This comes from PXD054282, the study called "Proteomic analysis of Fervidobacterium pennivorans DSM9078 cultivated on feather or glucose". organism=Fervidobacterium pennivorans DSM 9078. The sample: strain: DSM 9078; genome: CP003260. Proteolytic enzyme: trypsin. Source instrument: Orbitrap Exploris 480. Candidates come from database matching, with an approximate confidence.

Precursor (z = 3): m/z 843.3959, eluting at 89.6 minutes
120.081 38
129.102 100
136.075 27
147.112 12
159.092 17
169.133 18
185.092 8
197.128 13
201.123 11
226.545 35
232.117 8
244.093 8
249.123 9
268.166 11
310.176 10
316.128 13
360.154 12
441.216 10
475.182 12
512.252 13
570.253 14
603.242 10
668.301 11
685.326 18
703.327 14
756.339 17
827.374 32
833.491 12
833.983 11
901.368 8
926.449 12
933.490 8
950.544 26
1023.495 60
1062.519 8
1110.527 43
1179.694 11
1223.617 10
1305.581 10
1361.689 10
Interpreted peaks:
mz,ion
147.11,y_1
310.18,y_2
441.22,y_3
570.25,y_4
756.34,y_5
827.37,y_6
926.45,y_7
1023.50,y_8
512.25,y_8²⁺
1110.53,y_9
1223.62,y_10
1305.58,b_11
129.10,y_1-H2O
685.33,b_6-H2O
249.12,a_2
169.13,internal-PV-CO
185.09,internal-PS
197.13,internal-PV
201.12,internal-LS
244.09,internal-DQ
268.17,internal-PVA
316.13,internal-WE
360.15,internal-PFD
475.18,internal-PFDD
603.24,internal-PFDDQ
120.08,imm. F
136.08,imm. Y
159.09,imm. W
Candidates, best first:
1. EFKPSNPFDDQLSPVAWEMYK (0.70)
2. EFKPSNPFDDQISPVAWEMYK (0.30)
Measured neutral mass: 2527.166 Da